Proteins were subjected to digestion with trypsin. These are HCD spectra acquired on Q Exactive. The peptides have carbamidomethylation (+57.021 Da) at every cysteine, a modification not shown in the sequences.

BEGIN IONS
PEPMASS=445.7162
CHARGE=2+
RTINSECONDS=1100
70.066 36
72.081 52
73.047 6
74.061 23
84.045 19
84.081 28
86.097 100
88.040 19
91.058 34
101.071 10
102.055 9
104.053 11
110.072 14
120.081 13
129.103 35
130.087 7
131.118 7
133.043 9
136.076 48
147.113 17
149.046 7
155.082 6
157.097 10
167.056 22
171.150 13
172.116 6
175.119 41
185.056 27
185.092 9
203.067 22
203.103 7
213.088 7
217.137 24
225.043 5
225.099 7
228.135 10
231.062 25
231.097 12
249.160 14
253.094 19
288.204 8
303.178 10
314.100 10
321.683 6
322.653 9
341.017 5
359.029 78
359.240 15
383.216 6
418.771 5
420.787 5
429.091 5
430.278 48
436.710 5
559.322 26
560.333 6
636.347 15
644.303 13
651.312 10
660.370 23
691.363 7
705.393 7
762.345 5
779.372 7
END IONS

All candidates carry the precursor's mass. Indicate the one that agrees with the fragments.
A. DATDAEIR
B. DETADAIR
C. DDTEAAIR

C fits best.

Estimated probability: 0.99
Explained peaks: {"175.12": "y1 +R", "288.20": "y2 +I", "359.24": "y3 +A", "430.28": "y4 +A", "559.32": "y5 +E", "660.37": "y6 +T", "231.06": "b2 +DD", "321.68": "y6-H2O++", "314.10": "b3-H2O", "88.04": "a1", "203.07": "a2", "436.71": "precursor-H2O++", "74.06": "Imm-T", "84.05": "Imm-E-H2O", "86.10": "Imm-L/I", "102.06": "Imm-E"}